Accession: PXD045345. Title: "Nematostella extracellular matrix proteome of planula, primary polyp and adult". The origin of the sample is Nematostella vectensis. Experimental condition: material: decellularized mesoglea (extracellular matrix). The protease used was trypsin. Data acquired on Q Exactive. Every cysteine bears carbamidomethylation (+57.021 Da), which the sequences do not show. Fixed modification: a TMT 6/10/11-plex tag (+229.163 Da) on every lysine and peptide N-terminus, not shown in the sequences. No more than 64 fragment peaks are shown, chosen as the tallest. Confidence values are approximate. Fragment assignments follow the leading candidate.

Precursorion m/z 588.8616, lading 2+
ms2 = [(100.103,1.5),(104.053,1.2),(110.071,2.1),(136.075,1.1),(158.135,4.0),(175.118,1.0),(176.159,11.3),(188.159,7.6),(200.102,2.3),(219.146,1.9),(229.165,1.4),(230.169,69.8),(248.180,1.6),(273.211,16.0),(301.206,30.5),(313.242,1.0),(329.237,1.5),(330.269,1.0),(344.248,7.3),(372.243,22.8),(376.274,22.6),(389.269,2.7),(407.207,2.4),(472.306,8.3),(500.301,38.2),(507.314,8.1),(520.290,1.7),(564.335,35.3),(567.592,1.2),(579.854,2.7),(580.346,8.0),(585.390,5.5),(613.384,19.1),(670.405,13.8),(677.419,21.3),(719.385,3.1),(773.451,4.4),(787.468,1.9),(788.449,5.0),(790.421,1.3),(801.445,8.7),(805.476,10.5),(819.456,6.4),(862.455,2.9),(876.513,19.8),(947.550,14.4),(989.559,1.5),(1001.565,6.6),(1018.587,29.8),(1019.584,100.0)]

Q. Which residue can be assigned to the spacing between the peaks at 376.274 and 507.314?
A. The gap is 131.040, which matches methionine (M), residue mass 131.040.

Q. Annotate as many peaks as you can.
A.
mz,ion
376.274,y(1) +K
507.314,y(2) +M
564.335,y(3) +G
677.419,y(4) +L
805.476,y(5) +Q
876.513,y(6) +A
301.206,b(1) +A
372.243,b(2) +A
500.301,b(3) +Q
613.384,b(4) +L
670.405,b(5) +G
801.445,b(6) +M
788.449,y(5)-NH3
273.211,a(1)
344.248,a(2)
472.306,a(3)
585.390,a(4)
773.451,a(6)
579.854,parent-H2O^2
580.346,parent-NH3^2
200.102,internal-AQ
104.053,Imm-M
230.169,tag ion

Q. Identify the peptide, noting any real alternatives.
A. AAQLGMK
ID confidence: high

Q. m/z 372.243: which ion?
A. m/z 372.243 = b(2); the first 2 residues (AA), charge 1+.

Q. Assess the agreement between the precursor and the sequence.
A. Computed m/z 588.8624, giving -1.3 ppm error.